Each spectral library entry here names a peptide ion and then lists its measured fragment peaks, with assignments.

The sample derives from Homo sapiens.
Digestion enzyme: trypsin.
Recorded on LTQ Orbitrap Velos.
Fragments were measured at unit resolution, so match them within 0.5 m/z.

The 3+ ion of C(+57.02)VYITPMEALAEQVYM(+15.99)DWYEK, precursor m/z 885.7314
[1406.63, 7] "y10"
[1378.65, 9] "b12"
[1346.65, 9]
[1330.73, 8]
[1255.56, 21]
[1249.64, 24] "b11"
[1231.52, 11]
[1227.33, 15]
[1199.46, 12]
[1198.73, 40] "y19^2"
[1190.37, 17]
[1178.71, 15] "b10"
[1155.88, 18]
[1149.43, 22] "y8"
[1140.10, 34]
[1139.22, 100]
[1108.75, 23]
[1099.69, 38]
[1070.49, 25]
[1065.56, 22] "b9"
[1060.63, 24] "y17^2"
[1051.32, 82]
[1050.27, 93] "y7"
[1046.67, 21]
[1012.59, 30]
[1010.59, 21]
[997.86, 19]
[970.45, 21]
[969.13, 25]
[955.86, 19]
[943.52, 25]
[942.61, 23]
[872.48, 35]
[869.47, 29]
[868.40, 69]
[867.53, 62]
[864.82, 58]
[859.36, 73]
[857.30, 31]
[854.69, 40]
[803.60, 40] "b14^2"
[793.57, 44]
[772.44, 22]
[771.44, 37]
[745.37, 14]
[740.34, 33] "y5"
[719.72, 13]
[712.01, 23]
[689.65, 12]
[677.39, 9]
[658.41, 20]
[638.37, 17]
[637.27, 21] "b5"
[626.26, 8]
[625.42, 38] "y4 or b11^2"
[619.45, 8]
[589.91, 22] "b10^2"
[536.30, 13] "b4"
[533.33, 13]
[530.30, 9]
[529.41, 15]
[498.33, 7]
[439.24, 17] "y3"
[423.21, 7] "b3"
Probability correct: 0.99

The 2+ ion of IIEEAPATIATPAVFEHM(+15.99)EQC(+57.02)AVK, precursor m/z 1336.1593
[1948.95, 4] "y17 13C"
[1947.95, 5] "y17"
[1848.86, 2]
[1847.78, 7] "y16 13C"
[1846.77, 7] "y16"
[1791.84, 3]
[1782.94, 2]
[1735.87, 6]
[1734.79, 20] "y15 13C"
[1733.75, 26] "y15"
[1671.77, 2]
[1670.75, 7]
[1669.76, 8]
[1664.72, 5]
[1663.70, 14] "y14 13C"
[1662.71, 19] "y14"
[1599.69, 5]
[1598.75, 6]
[1563.66, 10]
[1562.67, 36] "y13 13C"
[1561.67, 45] "y13"
[1543.72, 2] "y13-H2O"
[1499.71, 4]
[1498.70, 12]
[1497.67, 16]
[1415.58, 2]
[1393.67, 3] "y11"
[1319.20, 4]
[1318.46, 5]
[1305.93, 3]
[1305.12, 34]
[1304.39, 100]
[1295.72, 26]
[1294.77, 19]
[1231.58, 3]
[1230.57, 5]
[1223.22, 6] "y22^2"
[1214.20, 3]
[1191.31, 3]
[1158.74, 6] "y21^2"
[1149.73, 4]
[1148.54, 2] "y9 13C"
[1147.45, 4] "y9"
[1110.59, 5] "b11"
[1094.17, 13] "y20^2"
[1092.57, 6] "b11-H2O"
[1085.62, 4]
[1059.50, 9]
[1058.71, 32] "y19^2"
[1049.69, 8]
[1027.63, 4]
[1026.74, 14]
[1018.42, 6] "y8"
[1009.52, 4] "b10"
[991.51, 3] "b10-H2O"
[954.50, 3]
[938.50, 5] "b9"
[921.50, 3]
[920.51, 8] "b9-H2O"
[881.44, 3] "y7"
[825.31, 5] "b8"
[807.42, 3] "b8-H2O"
[556.31, 3] "b5"
[537.32, 2]
Probability correct: 0.99